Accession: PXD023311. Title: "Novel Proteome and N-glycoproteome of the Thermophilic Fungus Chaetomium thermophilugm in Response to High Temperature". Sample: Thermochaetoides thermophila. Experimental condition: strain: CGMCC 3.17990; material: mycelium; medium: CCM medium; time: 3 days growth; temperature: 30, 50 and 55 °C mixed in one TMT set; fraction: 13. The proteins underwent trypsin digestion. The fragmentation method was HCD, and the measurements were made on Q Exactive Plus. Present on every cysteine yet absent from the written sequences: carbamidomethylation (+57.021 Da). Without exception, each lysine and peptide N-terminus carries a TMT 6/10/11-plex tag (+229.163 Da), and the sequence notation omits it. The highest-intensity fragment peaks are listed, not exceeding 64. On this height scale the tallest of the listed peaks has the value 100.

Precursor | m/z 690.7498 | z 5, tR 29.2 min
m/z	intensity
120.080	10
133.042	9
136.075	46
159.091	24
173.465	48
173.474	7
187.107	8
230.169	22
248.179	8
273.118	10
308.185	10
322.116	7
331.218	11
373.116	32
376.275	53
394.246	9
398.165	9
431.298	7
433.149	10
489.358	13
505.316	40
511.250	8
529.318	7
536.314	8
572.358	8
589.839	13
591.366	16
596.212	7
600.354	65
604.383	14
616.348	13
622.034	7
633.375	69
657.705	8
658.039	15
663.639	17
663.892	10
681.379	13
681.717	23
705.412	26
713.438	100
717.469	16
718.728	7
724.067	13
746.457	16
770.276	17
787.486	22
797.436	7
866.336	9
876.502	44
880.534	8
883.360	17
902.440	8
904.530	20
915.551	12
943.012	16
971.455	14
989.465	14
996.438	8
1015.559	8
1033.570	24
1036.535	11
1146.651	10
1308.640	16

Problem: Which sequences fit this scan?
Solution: TPTAIYCSGQIPCDPEGNLIEGTIQEK (0.99)

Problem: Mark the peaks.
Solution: [(713.438, "b5"), (633.375, "y3"), (600.354, "b4"), (376.275, "y1"), (136.075, "imm. Y"), (876.502, "b6"), (505.316, "y2"), (373.116, "int(PCD)"), (1033.570, "y7"), (230.169, "tag ion"), (904.530, "y6"), (1308.640, "b10"), (746.457, "y4"), (616.348, "y3-NH3"), (331.218, "b1"), (1036.535, "b7"), (433.149, "int(CSGQ)"), (308.185, "y3-H2O²⁺"), (1146.651, "y8"), (273.118, "int(SGQ)"), (398.165, "int(PEGN)"), (133.042, "imm. C(cam)"), (511.250, "int(PEGNL)"), (572.358, "a4"), (1015.559, "y7-H2O"), (529.318, "b3")]